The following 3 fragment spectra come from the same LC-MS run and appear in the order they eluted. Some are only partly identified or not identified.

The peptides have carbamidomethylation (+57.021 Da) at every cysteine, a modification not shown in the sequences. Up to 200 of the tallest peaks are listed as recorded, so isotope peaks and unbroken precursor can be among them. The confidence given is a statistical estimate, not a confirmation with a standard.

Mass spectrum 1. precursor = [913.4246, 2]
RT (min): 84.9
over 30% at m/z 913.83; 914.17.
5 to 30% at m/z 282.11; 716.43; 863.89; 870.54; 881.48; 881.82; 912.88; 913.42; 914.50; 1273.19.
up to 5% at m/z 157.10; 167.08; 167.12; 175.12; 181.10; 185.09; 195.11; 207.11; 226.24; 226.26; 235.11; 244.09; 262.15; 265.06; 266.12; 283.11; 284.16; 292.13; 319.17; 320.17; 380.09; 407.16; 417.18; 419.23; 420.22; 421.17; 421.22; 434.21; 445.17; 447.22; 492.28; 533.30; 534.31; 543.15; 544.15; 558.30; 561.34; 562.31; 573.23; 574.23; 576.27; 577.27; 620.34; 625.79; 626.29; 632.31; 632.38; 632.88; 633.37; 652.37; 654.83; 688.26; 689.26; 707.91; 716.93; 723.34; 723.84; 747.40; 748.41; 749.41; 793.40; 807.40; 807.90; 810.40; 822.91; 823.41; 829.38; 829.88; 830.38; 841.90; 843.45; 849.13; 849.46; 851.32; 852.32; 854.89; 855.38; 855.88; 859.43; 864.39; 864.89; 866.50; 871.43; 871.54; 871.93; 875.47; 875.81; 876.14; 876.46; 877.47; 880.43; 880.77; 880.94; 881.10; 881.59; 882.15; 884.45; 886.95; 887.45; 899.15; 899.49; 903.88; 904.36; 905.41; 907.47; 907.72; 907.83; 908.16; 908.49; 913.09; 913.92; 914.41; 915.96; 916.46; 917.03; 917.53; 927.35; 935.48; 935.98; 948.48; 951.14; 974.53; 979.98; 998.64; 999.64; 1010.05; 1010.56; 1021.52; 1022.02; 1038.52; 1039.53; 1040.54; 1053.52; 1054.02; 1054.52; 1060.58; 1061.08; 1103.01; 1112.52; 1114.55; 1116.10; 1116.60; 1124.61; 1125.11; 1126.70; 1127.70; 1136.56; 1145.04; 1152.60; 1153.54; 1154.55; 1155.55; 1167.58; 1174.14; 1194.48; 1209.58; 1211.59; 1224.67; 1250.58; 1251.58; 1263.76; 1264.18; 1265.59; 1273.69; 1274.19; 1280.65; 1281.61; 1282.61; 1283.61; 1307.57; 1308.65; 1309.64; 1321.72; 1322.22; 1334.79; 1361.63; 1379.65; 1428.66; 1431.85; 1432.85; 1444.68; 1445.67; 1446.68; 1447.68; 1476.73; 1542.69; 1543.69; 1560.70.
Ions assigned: 157.10 -> a(2); 167.08 -> b(2)-H2O; 175.12 -> y(1); 185.09 -> b(2); 284.16 -> b(3); 419.23 -> a(4); 447.22 -> b(4); 558.30 -> y(5); 576.27 -> b(5); 577.27 -> b(5) isotope; 625.79 -> y(11)++; 626.29 -> y(11)++ isotope; 829.38 -> y(8)-H3PO4; 830.38 -> y(8)-H3PO4 isotope; 881.48 -> b(8)-H2O; 899.49 -> b(8); 913.42 -> precursor++; 913.92 -> precursor++ isotope; 914.41 -> precursor++ 2nd isotope; 927.35 -> y(8); 1152.60 -> y(11)-H3PO4; 1250.58 -> y(11); 1251.58 -> y(11) isotope; 1542.69 -> y(13); 1543.69 -> y(13) isotope
Ranking:
1. SPVYEPLLSDS[Phospho]PNATR: 50%
2. SPVYEPLLS[Phospho]DSPNATR: 45%
Precursor neutral mass: 1824.835 Da

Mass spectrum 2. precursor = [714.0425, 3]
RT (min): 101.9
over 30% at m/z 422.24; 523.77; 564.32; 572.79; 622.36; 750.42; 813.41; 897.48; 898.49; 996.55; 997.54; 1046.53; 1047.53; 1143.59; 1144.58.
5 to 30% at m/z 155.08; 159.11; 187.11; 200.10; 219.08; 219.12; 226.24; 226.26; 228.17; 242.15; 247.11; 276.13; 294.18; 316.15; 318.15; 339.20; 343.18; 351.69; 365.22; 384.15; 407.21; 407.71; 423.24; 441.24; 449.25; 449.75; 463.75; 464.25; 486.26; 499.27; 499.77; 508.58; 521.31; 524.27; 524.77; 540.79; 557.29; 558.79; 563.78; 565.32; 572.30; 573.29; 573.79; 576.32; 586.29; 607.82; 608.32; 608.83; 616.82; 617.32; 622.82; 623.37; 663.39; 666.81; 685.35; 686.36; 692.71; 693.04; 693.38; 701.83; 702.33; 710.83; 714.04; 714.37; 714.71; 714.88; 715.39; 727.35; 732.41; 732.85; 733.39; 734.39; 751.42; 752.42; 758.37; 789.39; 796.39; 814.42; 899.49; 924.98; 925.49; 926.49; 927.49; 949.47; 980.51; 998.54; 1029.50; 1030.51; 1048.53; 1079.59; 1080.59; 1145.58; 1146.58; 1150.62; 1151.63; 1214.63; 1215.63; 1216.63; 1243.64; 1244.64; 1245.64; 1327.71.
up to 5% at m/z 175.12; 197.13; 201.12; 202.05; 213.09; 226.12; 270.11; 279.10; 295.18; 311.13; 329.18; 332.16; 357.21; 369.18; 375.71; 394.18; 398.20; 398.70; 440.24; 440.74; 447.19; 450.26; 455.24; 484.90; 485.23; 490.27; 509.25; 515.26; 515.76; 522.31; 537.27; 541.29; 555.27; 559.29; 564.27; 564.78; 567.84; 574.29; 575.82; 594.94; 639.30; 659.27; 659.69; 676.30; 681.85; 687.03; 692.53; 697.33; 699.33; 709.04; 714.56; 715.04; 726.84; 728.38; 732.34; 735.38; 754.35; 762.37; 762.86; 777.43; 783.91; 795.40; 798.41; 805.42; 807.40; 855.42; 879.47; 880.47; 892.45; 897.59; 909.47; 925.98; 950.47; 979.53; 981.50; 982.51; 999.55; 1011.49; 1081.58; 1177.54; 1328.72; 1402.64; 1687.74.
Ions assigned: 200.10 -> internal AQ; 201.12 -> internal TV; 219.08 -> internal AM[Oxidation]; 219.12 -> internal M[Oxidation]V-CO; 228.17 -> b(2); 242.15 -> internal QL; 247.11 -> internal M[Oxidation]V; 276.13 -> internal FQ; 294.18 -> y(2); 295.18 -> y(2) isotope; 318.15 -> internal AM[Oxidation]V; 329.18 -> internal QTV; 332.16 -> internal LAM[Oxidation]; 339.20 -> b(3)-H2O; 343.18 -> b(6)++; 357.21 -> b(3); 365.22 -> y(3); 375.71 -> y(7)++; 394.18 -> internal M[Oxidation]VF; 398.20 -> b(7)-H2O++; 398.70 -> b(7)-NH3++; 407.21 -> b(7)++; 407.71 -> b(7)++ isotope; 422.24 -> y(4); 423.24 -> y(4) isotope; 440.24 -> y(8)-H2O++; 440.74 -> y(8)-NH3++; 441.24 -> internal AQQL; 449.25 -> y(8)++; 455.24 -> b(8)-NH3++; 463.75 -> b(8)++; 464.25 -> b(8)++ isotope; 486.26 -> b(4); 490.27 -> b(9)-H2O++; 499.27 -> b(9)++; 499.77 -> b(9)++ isotope; 521.31 -> y(5); 522.31 -> y(5) isotope; 557.29 -> b(5); 563.78 -> b(10)-H2O++; 572.30 -> y(10)++; 572.79 -> b(10)++; 573.29 -> b(10)++ isotope; 573.79 -> b(10)++ 2nd isotope; 574.29 -> b(10)++ 3rd isotope; 575.82 -> y(11)-CH4SO++; 607.82 -> y(11)++; 622.36 -> y(6); 623.37 -> y(6) isotope; 685.35 -> b(6); 686.36 -> b(6) isotope; 692.71 -> precursor-CH4SO+++; 693.04 -> precursor-CH4SO+++ isotope; 693.38 -> precursor-CH4SO+++ 2nd isotope; 714.04 -> precursor+++; 728.38 -> y(13)++; 732.41 -> y(7)-H2O; 733.39 -> y(7)-NH3; 734.39 -> y(7)-NH3 isotope; 750.42 -> y(7); 751.42 -> y(7) isotope; 752.42 -> y(7) 2nd isotope; 783.91 -> y(14)-NH3++; 795.40 -> b(7)-H2O; 796.39 -> b(7)-NH3; 813.41 -> b(7); 814.42 -> b(7) isotope; 879.47 -> y(8)-H2O; 880.47 -> y(8)-H2O isotope; 892.45 -> y(16)++; 897.48 -> y(8); 898.49 -> y(8) isotope; 899.49 -> y(8) 2nd isotope; 909.47 -> b(8)-NH3; 926.49 -> b(8); 927.49 -> b(8) isotope; 979.53 -> b(9)-H2O; 980.51 -> b(9)-NH3; 996.55 -> y(9); 1079.59 -> y(10)-CH4SO; 1080.59 -> y(10)-CH4SO isotope; 1081.58 -> y(10)-CH4SO 2nd isotope; 1143.59 -> y(10); 1150.62 -> y(11)-CH4SO; 1151.63 -> y(11)-CH4SO isotope; 1214.63 -> y(11); 1215.63 -> y(11) isotope; 1216.63 -> y(11) 2nd isotope; 1243.64 -> b(11); 1244.64 -> b(11) isotope; 1245.64 -> b(11) 2nd isotope; 1327.71 -> y(12); 1328.72 -> y(12) isotope
Ranking:
1. VKEEAQQLAM[Oxidation]VFQTVGAFK: 99%
Cleavages seen: 16 of 18 | Precursor neutral mass: 2139.106 Da | Order not shown by the fragments: V1-K2, F18-K19

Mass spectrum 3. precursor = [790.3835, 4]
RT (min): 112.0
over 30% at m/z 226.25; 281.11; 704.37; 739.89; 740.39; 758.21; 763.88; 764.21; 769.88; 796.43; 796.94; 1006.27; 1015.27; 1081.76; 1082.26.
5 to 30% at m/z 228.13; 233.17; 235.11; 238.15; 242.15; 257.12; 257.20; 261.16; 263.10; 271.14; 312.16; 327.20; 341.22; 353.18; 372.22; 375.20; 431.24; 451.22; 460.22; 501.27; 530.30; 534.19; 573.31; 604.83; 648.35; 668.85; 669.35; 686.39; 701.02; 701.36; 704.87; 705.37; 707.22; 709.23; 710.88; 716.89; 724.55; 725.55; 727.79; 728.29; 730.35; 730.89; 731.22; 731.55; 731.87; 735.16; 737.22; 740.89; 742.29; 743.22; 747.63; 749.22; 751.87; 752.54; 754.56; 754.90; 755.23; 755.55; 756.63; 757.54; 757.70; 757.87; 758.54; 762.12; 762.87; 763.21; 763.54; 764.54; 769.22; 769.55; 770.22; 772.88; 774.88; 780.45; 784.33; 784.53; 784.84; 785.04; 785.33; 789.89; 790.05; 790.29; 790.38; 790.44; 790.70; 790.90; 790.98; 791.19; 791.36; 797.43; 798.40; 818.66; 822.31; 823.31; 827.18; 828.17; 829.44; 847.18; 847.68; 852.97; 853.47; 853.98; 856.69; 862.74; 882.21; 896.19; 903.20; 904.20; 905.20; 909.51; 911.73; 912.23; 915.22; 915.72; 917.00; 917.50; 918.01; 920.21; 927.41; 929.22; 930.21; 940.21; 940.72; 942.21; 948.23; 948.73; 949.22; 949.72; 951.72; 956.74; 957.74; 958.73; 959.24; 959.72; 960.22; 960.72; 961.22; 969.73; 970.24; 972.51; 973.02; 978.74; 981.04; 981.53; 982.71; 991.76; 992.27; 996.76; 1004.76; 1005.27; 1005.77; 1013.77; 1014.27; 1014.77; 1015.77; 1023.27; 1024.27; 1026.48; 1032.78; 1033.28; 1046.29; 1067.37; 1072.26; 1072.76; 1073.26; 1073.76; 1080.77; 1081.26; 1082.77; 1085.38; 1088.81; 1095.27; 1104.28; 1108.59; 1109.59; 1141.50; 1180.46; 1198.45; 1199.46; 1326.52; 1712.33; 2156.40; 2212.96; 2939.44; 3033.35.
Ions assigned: 431.24 -> y(4); 530.30 -> y(5); 534.19 -> b(9)-H2O++; 668.85 -> y(12)++; 669.35 -> y(12)++ isotope; 704.37 -> y(13)++; 704.87 -> y(13)++ isotope; 705.37 -> y(13)++ 2nd isotope; 727.79 -> b(12)++; 728.29 -> b(12)++ isotope; 730.89 -> y(14)-H2O++; 739.89 -> y(14)++; 740.39 -> y(14)++ isotope; 740.89 -> y(14)++ 2nd isotope; 780.45 -> y(7); 784.33 -> b(13)++; 784.84 -> b(13)++ isotope; 785.33 -> b(13)++ 2nd isotope; 790.38 -> precursor++++; 796.43 -> y(15)++; 796.94 -> y(15)++ isotope; 797.43 -> y(15)++ 2nd isotope; 852.97 -> y(16)++; 853.47 -> y(16)++ isotope; 853.98 -> y(16)++ 2nd isotope; 917.00 -> y(17)++; 917.50 -> y(17)++ isotope; 918.01 -> y(17)++ 2nd isotope; 972.51 -> y(18)-NH3++; 973.02 -> y(18)-NH3++ isotope; 981.04 -> y(18)++; 981.53 -> y(18)++ isotope; 1067.37 -> b(9)-H2O; 1085.38 -> b(9); 1108.59 -> y(10); 1109.59 -> y(10) isotope; 1180.46 -> b(10)-H2O; 1198.45 -> b(10); 1199.46 -> b(10) isotope; 1326.52 -> b(11)
Ranking:
1. [Acetyl]-M[Oxidation]ES[Phospho]NRGQGSIQQLLAAEVEAQHIVNAAR: 85%
Cleavages seen: 12 of 27 | Precursor neutral mass: 3157.505 Da | Order not shown by the fragments: M1-S9, E17-V18, E19-Q21, H22-I23, N25-R28

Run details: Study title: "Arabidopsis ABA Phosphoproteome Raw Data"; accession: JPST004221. Organism(s): Arabidopsis thaliana. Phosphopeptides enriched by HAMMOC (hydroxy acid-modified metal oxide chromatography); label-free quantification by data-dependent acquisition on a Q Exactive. Experimental condition: strain: Col-0; genotype: wild type; material: shoot; treatment: abscisic acid (ABA); dose: 50 µM; time: 90 min; extract: phosphopeptide enrichment (HAMMOC). Digest: trypsin. Instrument: Q Exactive; fragmentation: HCD.